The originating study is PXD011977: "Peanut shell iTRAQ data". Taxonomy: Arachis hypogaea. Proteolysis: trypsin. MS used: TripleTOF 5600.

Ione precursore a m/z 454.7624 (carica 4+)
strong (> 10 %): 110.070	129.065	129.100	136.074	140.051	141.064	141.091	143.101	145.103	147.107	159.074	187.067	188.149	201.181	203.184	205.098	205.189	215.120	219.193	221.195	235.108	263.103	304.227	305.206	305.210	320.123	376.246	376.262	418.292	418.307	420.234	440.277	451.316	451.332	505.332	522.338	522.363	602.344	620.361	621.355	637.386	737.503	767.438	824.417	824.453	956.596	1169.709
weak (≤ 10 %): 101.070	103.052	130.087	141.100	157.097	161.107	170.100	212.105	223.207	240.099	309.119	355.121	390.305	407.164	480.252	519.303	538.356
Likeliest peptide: (itraq8)-LSDFGVQGADAK(itraq8)
Probability: 0.99
Mods: an iTRAQ 8-plex tag on the N-terminus and an iTRAQ 8-plex tag on K12
Elemental formula: C66[13C]14H130N20[15N]2O25
Calculated monoisotopic mass: 1814.9988 Da
Cleavages seen: 8 of 11
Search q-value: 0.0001
From protein: monodehydroascorbate reductase (NADH) (Ahy_A02g005596, A0A445E7N6)
Location: 128-139
Order not shown by the fragments: V6-A9
Peak labels:
390.305	a1
418.292	b1
451.316	y1
505.332	b2
522.363	y2
602.344	b3-18
620.361	b3
637.386	y3
767.438	b4
824.453	b5